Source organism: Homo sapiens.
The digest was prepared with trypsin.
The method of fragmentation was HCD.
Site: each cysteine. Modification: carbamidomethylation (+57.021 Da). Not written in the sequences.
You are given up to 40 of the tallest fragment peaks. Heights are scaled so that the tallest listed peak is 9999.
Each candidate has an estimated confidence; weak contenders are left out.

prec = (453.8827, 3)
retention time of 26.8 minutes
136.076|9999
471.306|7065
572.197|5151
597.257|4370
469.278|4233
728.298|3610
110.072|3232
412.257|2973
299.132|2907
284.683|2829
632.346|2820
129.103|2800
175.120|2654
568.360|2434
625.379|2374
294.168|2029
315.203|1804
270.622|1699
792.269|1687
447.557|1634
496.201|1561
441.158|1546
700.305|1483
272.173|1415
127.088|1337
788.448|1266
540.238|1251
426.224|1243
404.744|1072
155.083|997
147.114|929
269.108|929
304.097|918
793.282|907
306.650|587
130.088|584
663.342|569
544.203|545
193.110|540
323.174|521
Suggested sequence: RHMDGMYGPPAK
Chance of being right: 0.99
Alternative assignments: none
Formula: C58H90N18O16S2 | Precursor error: +2.9 ppm | Bond coverage: 8 of 11 | Protein: AT-rich interactive domain-containing protein 1B (ARID1B, Q8NFD5) | Position in protein: 1444-1455 | Neutral mass: 1358.626 Da
Matched peaks: 147.114: y1; 315.203: y3; 412.257: y4; 469.278: y5; 632.346: y6; 294.168: b2; 540.238: b4; 270.622: b4^2; 597.257: b5; 299.132: b5^2; 728.298: b6; 129.103: y1-H2O; 130.088: y1-NH3; 700.305: a6; 127.088: internal-GP-CO; 155.083: internal-GP; 269.108: internal-HM; 304.097: internal-MDG; 323.174: internal-GPPA; 441.158: internal-HMDG; 110.072: Imm-H; 136.076: Imm-Y